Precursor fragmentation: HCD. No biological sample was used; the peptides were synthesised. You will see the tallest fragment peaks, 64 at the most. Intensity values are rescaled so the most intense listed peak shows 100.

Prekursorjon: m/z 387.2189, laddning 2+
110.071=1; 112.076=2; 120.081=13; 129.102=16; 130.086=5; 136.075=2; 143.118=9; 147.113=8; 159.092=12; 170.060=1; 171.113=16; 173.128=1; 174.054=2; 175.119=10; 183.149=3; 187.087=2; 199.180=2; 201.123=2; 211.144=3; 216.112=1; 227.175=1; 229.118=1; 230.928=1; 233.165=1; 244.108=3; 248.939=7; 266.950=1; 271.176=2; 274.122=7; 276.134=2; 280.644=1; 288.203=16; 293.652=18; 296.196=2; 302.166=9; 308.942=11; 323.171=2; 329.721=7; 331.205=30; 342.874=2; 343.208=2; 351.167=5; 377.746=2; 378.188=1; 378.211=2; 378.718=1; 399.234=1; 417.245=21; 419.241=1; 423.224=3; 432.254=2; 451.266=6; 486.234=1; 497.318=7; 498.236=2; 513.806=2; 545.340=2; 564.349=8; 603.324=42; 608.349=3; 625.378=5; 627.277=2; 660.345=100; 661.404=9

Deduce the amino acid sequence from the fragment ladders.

Precursor at m/z 387.2189 and 2+, hence neutral mass 772.423 Da.

With water plus a proton (19.018) as the starting point, the y ladder from the C-terminus reads:
y1 175.119: +156.101 = R
y2 288.203: +113.084 = L/I
y3 417.245: +129.042 = E
y4 603.324: +186.079 = W
y5 660.345: +57.021 = G
Delta (MH+ - last y): 113.09 = L/I

b fragments, read from the N-terminus, starting with one proton (1.007):
b2 171.113: +170.106 = a mass that would fit A + V, or G + L/I
b4 486.234: +315.121 = a mass that would fit E + W
MH+ less water exceeds the last b ion by 269.19, corresponding to a mass that would fit L/I + R

The match is LGWELR (calculated mass 772.423 Da). The mass differences alone cannot distinguish L from I.

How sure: firm, 98%
Annotation: a2 = 143.118 | imm(W) = 159.092 | b2 = 171.113 | y1 = 175.119 | internal GW-CO = 216.112 | internal GW = 244.108 | y2-NH3 = 271.176 | y2 = 288.203 | y4-NH3++ = 293.652 | y4++ = 302.166 | parent-H2O++ = 378.211 | y3-H2O = 399.234 | y3 = 417.245 | b4 = 486.234 | y4 = 603.324 | y5 = 660.345